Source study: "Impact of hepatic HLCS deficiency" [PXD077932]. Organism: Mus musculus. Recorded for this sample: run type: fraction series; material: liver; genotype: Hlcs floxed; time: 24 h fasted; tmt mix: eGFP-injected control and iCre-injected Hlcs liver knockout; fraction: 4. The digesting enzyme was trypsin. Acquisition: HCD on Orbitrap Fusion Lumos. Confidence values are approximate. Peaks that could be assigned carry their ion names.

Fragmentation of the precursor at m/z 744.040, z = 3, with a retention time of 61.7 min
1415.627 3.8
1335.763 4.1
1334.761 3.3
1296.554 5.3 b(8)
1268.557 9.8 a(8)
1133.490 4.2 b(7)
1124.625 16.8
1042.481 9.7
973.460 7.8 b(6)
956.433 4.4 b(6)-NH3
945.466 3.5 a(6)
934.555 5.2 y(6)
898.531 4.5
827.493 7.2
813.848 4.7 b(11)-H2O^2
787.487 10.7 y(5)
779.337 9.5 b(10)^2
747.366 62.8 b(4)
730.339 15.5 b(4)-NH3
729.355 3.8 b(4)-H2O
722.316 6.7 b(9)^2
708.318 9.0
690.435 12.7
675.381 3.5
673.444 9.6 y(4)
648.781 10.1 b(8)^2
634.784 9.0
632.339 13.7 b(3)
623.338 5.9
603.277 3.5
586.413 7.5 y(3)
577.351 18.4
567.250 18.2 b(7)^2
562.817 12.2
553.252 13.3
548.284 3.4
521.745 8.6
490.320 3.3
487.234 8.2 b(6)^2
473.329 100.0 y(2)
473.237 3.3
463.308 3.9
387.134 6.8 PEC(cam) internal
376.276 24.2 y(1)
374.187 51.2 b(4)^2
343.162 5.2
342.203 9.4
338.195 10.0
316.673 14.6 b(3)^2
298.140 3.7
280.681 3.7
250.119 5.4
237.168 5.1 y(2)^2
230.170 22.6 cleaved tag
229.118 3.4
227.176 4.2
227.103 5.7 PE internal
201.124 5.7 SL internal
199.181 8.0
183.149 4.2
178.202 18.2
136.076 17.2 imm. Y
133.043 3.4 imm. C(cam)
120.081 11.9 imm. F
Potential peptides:
1) (tmt)-RMDDPEC(cam)YFNSLPK(tmt), 99%
Modified residues: a TMT 6/10/11-plex tag on the N-terminus, carbamidomethylation on C7 and a TMT 6/10/11-plex tag on K14
Cleavages seen: 10 of 13
Protein match: Kynurenine--oxoglutarate transaminase 3 (Kyat3, Q71RI9)
Measured neutral mass: 2229.098 Da
Residues the ladder does not order: R1-D3, P5-E6